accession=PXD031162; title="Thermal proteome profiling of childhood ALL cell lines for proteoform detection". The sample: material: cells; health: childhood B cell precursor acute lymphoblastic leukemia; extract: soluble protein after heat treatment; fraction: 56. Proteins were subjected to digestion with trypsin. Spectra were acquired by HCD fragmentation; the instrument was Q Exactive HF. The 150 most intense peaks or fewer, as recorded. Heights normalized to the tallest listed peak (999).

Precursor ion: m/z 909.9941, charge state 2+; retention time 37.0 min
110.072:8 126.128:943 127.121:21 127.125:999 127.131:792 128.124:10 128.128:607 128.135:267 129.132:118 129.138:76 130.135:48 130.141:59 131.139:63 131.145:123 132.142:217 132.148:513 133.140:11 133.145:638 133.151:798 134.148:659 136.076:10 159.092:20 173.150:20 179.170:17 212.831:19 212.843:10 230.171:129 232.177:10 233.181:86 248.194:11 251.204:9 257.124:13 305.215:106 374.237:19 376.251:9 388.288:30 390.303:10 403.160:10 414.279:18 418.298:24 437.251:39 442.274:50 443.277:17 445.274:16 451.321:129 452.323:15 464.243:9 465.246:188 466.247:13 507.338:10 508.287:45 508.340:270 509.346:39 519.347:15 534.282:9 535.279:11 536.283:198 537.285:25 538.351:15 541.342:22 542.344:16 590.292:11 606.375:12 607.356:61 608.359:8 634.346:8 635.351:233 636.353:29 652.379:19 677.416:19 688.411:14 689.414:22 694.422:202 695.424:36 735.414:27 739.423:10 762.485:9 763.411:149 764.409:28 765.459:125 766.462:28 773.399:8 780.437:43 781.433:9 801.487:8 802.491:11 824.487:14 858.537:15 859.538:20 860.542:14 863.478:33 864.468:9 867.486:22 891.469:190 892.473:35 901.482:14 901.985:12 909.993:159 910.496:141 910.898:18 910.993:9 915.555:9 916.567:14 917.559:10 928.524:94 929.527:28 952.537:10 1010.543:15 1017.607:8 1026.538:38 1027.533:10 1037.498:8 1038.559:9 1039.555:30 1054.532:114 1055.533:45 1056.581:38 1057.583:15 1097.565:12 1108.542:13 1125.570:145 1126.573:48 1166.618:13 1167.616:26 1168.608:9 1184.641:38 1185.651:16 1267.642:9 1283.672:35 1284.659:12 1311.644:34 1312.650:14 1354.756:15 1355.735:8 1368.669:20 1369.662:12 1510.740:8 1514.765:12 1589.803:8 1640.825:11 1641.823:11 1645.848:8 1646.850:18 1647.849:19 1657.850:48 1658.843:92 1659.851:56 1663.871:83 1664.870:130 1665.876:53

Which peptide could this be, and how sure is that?
[+304.2071]-C[+57.0215]AVQQYAWGK[+304.2071]
Match probability: 99%

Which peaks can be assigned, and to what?
126.128: tag reporter
127.121: tag reporter
127.125: tag reporter
127.131: tag reporter
128.124: tag reporter
128.128: tag reporter
128.135: tag reporter
129.132: tag reporter
129.138: tag reporter
130.135: tag reporter
130.141: tag reporter
131.139: tag reporter
131.145: tag reporter
132.142: tag reporter
132.148: tag reporter
133.140: tag reporter
133.145: tag reporter
133.151: tag reporter
134.148: tag reporter
136.076: Imm-Y
159.092: Imm-W
257.124: int(QQ)
305.215: tag ion
437.251: a1
451.321: y1
452.323: y1 iso1
465.246: b1
466.247: b1 iso1
508.287: a2
508.340: y2
509.346: y2 iso1
536.283: b2
537.285: b2 iso1
607.356: a3
608.359: a3 iso1
635.351: b3
636.353: b3 iso1
694.422: y3
695.424: y3 iso1
735.414: a4
763.411: b4
764.409: b4 iso1
765.459: y4
766.462: y4 iso1
863.478: a5
891.469: b5
892.473: b5 iso1
901.482: p-NH3(2+)
901.985: p-NH3(2+) iso1
909.993: p(2+)
910.496: p(2+) iso1
910.993: p(2+) iso2
928.524: y5
929.527: y5 iso1
1026.538: a6
1027.533: a6 iso1
1037.498: b6-NH3
1039.555: y6-NH3
1054.532: b6
1055.533: b6 iso1
1056.581: y6
1057.583: y6 iso1
1108.542: b7-NH3
1125.570: b7
1126.573: b7 iso1
1167.616: y7-NH3
1184.641: y7
1185.651: y7 iso1
1311.644: b8
1312.650: b8 iso1
1354.756: y9
1368.669: b9
1369.662: b9 iso1

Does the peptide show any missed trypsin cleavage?
Zero.

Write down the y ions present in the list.
y1, y2, y3, y4, y5, y6, y7 and y9.